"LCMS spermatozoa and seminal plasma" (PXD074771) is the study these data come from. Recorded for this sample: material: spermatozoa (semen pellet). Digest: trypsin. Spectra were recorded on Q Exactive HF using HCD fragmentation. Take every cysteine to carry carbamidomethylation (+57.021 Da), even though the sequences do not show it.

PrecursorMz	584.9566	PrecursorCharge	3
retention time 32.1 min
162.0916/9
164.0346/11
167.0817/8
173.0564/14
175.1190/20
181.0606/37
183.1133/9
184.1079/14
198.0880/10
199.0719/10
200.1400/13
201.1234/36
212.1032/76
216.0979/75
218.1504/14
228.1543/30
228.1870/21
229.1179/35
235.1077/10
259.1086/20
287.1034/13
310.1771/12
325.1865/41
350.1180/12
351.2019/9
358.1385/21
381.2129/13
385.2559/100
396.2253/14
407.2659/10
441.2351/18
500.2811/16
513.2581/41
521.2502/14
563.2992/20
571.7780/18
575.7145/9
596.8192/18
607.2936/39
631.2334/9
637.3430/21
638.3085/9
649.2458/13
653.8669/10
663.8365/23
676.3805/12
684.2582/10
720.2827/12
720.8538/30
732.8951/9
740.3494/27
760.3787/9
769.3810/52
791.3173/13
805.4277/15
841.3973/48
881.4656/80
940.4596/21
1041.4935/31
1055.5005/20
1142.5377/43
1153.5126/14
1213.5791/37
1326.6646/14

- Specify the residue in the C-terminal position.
  R = arginine.

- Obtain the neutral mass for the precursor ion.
  Neutral mass: 1751.848 Da; formula: (m/z − 1.00728) × 3.

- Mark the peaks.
  - 175.1190: y1
- 385.2559: y3
- 500.2811: y4
- 637.3430: y5
- 881.4656: y7
- 441.2351: y7²⁺
- 1041.4935: y8
- 521.2502: y8²⁺
- 1142.5377: y9
- 571.7780: y9²⁺
- 1213.5791: y10
- 607.2936: y10²⁺
- 1326.6646: y11
- 663.8365: y11²⁺
- 720.8538: y12²⁺
- 769.3810: y13²⁺
- 513.2581: y13³⁺
- 216.0979: b2
- 760.3787: y13-H2O²⁺
- 198.0880: b2-H2O
- 199.0719: b2-NH3
- 184.1079: internal PN-CO
- 212.1032: internal PN
- 325.1865: internal PNL
- 396.2253: internal PNLA

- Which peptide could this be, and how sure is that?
  SQPNLATCPFHDPLR (99%)